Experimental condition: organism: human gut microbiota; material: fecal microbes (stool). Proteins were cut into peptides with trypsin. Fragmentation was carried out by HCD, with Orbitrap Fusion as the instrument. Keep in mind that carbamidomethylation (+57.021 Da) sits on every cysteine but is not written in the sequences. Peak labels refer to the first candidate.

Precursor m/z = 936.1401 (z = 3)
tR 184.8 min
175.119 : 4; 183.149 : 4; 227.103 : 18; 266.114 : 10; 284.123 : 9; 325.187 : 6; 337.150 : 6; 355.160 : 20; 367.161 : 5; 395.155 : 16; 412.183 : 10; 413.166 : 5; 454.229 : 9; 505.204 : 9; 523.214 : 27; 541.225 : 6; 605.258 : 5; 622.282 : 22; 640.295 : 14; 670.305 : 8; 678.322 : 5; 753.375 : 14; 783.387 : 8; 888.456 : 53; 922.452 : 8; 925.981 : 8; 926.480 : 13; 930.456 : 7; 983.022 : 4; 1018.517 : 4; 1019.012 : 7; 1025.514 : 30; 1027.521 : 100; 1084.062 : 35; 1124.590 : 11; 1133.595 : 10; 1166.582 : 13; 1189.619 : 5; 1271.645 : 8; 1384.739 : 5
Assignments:
| m/z | ion |
|---|---|
| 175.119 | y1 +R |
| 678.322 | y3 +WN[HexNAc] |
| 888.456 | y5 +PL |
| 1025.514 | y6 +H |
| 1124.590 | y7 +V |
| 1271.645 | y8 +F |
| 1384.739 | y9 +L |
| 922.452 | y13++ |
| 1027.521 | y15++ +PI |
| 1084.062 | y16++ +I |
| 1133.595 | y17++ +V |
| 284.123 | b3 +EGP |
| 413.166 | b4 +E |
| 541.225 | b5 +Q |
| 640.295 | b6 +V |
| 753.375 | b7 +I |
| 1018.517 | y15-H2O++ |
| 1019.012 | y15-NH3++ |
| 266.114 | b3-H2O |
| 395.155 | b4-H2O |
| 523.214 | b5-H2O |
| 622.282 | b6-H2O |
| 930.456 | precursor-NH3+++ |
| 227.103 | internal PE |
| 325.187 | internal PIN |
| 337.150 | internal PEQ-H2O |
| 355.160 | internal PEQ |
| 412.183 | internal GPEQ |
| 454.229 | internal PEQV |
| 670.305 | internal PINSEE |
Match: EGPEQVIPINSEELFVHPLWN[HexNAc]R
Confidence in the match: fairly high
Modified residues: an N-acetylhexosamine on N21
Formula: C127H192N32O40
Monoisotopic mass: 2805.3974 Da
Precursor mass error: +0.4 ppm
Share of listed intensity explained: 87%
Backbone bonds with an ion: 13 of 21
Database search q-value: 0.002
Measured neutral mass: 2805.398 Da